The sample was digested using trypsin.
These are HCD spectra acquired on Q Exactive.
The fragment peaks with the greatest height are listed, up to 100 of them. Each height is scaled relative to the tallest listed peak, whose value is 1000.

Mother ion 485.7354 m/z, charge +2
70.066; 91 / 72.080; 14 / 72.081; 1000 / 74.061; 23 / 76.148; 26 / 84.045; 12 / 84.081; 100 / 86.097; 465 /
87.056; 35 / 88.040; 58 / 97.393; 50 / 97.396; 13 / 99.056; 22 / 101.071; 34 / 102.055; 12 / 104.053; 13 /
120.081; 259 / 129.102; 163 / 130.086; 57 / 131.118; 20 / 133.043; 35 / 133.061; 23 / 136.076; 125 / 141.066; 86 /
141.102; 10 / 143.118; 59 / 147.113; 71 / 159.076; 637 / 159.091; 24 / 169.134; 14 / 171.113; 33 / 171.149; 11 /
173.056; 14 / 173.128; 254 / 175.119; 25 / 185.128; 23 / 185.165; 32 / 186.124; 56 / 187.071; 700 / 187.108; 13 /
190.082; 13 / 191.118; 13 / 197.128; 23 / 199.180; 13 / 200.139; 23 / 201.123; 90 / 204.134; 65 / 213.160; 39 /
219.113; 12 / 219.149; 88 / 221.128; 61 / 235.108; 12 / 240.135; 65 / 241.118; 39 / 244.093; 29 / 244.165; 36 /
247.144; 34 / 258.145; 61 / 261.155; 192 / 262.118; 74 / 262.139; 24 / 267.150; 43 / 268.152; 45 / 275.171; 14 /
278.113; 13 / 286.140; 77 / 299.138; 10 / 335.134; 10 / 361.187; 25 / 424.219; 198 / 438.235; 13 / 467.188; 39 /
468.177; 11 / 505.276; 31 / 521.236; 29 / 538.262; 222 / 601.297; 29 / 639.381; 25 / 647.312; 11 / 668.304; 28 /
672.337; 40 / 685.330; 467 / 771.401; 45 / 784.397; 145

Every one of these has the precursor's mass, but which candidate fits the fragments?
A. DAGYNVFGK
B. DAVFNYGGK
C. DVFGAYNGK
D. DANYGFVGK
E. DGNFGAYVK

B

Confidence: 0.99
Assignments: 72.08 (immonium V) | 84.08 (immonium K-NH3) | 87.06 (immonium N) | 88.04 (a1) | 120.08 (immonium F) | 129.10 (y1-H2O) | 130.09 (y1-NH3) | 136.08 (immonium Y) | 143.12 (internal AV-CO) | 147.11 (y1) | 159.08 (a2) | 171.11 (internal AV) | 186.12 (y2-H2O) | 187.07 (b2) | 187.11 (y2-NH3) | 204.13 (y2) | 219.15 (internal VF-CO) | 247.14 (internal VF) | 258.15 (a3) | 261.16 (y3) | 262.12 (internal FN) | 278.11 (internal NY) | 286.14 (b3) | 335.13 (internal NYG) | 361.19 (internal VFN) | 424.22 (y4) | 521.24 (y5-NH3) | 538.26 (y5) | 668.30 (y6-NH3) | 685.33 (y6) | 784.40 (y7)